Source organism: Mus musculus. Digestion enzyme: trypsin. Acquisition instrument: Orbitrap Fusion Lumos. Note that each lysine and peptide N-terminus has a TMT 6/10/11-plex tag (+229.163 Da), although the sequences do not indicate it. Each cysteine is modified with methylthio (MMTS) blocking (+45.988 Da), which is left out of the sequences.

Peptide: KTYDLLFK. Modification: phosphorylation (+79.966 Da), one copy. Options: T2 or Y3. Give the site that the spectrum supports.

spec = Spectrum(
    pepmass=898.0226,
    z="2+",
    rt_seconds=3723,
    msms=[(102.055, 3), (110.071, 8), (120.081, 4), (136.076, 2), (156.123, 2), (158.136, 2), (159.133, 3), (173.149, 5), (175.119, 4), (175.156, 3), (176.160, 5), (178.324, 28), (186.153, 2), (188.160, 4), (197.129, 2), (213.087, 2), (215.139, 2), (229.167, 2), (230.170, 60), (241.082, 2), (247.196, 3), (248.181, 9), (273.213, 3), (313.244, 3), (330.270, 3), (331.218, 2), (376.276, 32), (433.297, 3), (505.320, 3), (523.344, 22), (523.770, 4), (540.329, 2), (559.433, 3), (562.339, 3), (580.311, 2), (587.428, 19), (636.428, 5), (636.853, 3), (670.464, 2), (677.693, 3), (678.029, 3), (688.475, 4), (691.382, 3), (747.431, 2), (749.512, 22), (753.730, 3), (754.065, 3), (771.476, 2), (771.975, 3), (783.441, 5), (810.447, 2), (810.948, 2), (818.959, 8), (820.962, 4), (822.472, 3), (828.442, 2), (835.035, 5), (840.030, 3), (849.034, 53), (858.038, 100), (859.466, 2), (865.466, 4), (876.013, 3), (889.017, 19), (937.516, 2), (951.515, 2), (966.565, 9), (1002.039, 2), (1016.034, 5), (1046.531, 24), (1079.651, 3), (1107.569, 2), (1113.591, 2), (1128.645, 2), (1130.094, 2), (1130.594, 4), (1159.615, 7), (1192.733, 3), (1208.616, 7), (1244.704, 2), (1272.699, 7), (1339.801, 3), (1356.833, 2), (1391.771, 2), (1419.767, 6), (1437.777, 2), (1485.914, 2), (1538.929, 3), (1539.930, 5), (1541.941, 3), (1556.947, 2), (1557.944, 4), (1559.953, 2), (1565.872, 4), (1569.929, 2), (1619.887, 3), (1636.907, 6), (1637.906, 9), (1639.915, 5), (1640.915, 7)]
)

Evidence: b2 at 688.475 and y6 at 1107.569. Fits Y3. Does not fit T2. The site is Y3, that is, KTY[+79.9663]DLLFK.

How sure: 99%
Fragment assignments: 120.081 (imm F) | 136.076 (imm Y) | 230.170 (cleaved tag) | 376.276 (y1) | 523.344 (y2) | 523.770 (b4^2) | 559.433 (a1) | 580.311 (b5^2) | 587.428 (b1) | 636.428 (y3) | 636.853 (b6^2) | 670.464 (b2-H2O) | 688.475 (b2) | 749.512 (y4) | 849.034 (prec-H3PO4^2) | 889.017 (prec-H2O^2) | 1046.531 (b4) | 1107.569 (y6) | 1159.615 (b5) | 1208.616 (y7) | 1244.704 (a6) | 1272.699 (b6) | 1391.771 (a7) | 1419.767 (b7)